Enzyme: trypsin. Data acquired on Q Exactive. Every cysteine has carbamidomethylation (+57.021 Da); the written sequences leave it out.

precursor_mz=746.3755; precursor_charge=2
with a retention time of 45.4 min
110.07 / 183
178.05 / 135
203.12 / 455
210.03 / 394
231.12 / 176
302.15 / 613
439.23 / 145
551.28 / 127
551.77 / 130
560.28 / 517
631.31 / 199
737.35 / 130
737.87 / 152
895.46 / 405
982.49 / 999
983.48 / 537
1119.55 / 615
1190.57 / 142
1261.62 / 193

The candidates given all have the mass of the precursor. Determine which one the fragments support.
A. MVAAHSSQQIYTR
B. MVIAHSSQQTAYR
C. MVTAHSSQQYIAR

A, sequence MVAAHSSQQIYTR.

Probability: 99%
Peak labels: 439.23 [y3], 895.46 [y7], 982.49 [y8], 1119.55 [y9], 560.28 [y9 2+], 1261.62 [y11], 631.31 [y11 2+], 231.12 [b2], 302.15 [b3], 203.12 [a2], 110.07 [immonium H]